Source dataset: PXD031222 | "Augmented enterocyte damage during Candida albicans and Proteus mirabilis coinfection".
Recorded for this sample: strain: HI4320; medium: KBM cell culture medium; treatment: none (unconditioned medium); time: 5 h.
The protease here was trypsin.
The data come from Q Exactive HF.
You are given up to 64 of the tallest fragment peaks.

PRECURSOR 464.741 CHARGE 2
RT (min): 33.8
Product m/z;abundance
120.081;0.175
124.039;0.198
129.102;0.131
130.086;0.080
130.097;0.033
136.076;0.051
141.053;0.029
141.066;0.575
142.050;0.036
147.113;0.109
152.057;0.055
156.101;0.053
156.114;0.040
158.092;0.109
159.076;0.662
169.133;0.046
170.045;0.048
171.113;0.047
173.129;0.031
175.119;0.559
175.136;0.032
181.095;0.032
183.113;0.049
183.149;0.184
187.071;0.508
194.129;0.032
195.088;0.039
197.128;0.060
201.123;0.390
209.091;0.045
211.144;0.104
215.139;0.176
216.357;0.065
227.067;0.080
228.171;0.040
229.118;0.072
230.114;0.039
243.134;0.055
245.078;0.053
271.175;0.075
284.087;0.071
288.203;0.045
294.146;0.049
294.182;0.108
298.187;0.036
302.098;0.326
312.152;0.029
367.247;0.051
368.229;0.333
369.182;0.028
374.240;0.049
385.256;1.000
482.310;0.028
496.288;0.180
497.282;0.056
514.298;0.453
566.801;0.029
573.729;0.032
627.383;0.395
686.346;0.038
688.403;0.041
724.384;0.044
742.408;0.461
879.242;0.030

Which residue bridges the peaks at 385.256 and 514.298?
Gap 129.042: glutamate (E), residue mass 129.043.

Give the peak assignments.
158.092 y1-NH3, 159.076 a2, 175.119 y1, 183.149 PL-CO internal, 187.071 b2, 201.123 DI-CO internal, 211.144 PL internal, 215.139 IE-CO internal, 227.067 ED-H2O internal, 229.118 DI internal, 243.134 IE internal, 245.078 ED internal, 271.175 y2-NH3, 284.087 b3-H2O, 288.203 y2, 302.098 b3, 367.247 y3-H2O, 368.229 y3-NH3, 385.256 y3, 496.288 y4-H2O, 514.298 y4, 627.383 y5, 742.408 y6

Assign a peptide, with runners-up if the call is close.
GEDIEPLR
Match probability: 0.99

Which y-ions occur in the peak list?
y1, y2, y3, y4, y5 and y6.

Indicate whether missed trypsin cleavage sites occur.
Zero missed sites.

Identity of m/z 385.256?
The m/z 385.256 peak is y3, meaning the last 3 residues (PLR), charge 1+.

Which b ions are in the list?
b2 and b3.